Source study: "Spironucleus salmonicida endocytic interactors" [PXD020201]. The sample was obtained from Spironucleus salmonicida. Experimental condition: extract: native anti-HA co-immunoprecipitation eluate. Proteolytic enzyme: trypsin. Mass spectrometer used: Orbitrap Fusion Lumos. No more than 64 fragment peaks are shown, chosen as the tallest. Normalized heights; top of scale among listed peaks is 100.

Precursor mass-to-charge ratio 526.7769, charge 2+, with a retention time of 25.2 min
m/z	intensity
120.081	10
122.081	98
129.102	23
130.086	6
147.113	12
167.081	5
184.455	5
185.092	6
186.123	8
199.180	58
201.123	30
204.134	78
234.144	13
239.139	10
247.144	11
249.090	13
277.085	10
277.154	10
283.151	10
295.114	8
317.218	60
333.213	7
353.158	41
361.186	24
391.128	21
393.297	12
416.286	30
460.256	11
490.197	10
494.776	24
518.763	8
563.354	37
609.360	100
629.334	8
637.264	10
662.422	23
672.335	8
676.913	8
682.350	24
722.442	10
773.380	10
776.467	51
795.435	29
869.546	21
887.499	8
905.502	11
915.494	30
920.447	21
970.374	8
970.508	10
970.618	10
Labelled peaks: 147.11 = y1 +K, 204.13 = y2 +G, 317.22 = y3 +I, 416.29 = y4 +V, 563.35 = y5 +F, 662.42 = y6 +V, 776.47 = y7 +N, 905.50 = y8 +E, 277.09 = b2 +M(ox)E, 391.13 = b3 +N, 490.20 = b4 +V, 637.26 = b5 +F, 129.10 = y1-H2O, 130.09 = y1-NH3, 186.12 = y2-H2O, 887.50 = y8-H2O, 672.34 = b6-CH4SO, 249.09 = a2, 494.78 = prec-CH4SO++, 361.19 = int(NVF), 460.26 = int(NVFV), 120.08 = imm F
Interpretation: M(ox)ENVFVIGK - almost certain, 99%
Modified residues: oxidation on M1
Elemental formula: C47H77N11O14S
Monoisotopic mass: 1051.5372 Da
Matched intensity: 44%
Backbone bonds with an ion: 8 of 8
Protein: 40S ribosomal protein S4 (SS50377_14455, V6LN06)
Location: 222-230